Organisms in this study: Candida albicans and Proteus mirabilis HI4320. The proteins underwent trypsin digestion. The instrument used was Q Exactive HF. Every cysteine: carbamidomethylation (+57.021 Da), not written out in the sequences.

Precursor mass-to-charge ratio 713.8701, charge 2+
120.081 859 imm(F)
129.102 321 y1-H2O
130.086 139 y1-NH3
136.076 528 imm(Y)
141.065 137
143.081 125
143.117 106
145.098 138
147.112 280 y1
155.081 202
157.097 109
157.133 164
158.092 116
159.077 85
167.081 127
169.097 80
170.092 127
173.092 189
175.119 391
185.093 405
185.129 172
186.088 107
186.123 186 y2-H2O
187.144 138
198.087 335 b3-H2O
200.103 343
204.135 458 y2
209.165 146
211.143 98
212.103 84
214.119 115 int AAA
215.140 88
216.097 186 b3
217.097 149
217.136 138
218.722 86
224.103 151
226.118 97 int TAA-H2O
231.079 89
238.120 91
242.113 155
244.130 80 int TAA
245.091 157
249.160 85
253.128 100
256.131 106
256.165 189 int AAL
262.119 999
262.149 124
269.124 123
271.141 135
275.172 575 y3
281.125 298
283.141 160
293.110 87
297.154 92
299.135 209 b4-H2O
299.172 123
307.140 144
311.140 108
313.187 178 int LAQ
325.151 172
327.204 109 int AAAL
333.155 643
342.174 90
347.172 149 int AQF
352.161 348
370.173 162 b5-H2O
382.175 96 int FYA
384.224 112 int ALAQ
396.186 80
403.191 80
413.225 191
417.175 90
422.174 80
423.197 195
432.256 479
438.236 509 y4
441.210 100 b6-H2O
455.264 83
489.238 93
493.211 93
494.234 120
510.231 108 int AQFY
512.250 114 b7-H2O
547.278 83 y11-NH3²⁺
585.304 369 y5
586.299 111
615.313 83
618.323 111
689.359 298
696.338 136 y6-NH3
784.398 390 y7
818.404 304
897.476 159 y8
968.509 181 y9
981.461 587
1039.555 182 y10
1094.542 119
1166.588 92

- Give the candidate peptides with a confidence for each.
  GGTTAAALAQFYAGK (confidence 99%)
Likely co-fragmented peptide: FNAIYEAADAVSR, 2+, precursor 713.85. Ions: y1 175.119, b2 262.119, y2 262.149, b3 333.155, y4 432.256, y6 618.323, y7 689.359, y8 818.404, y9 981.461, y10 1094.542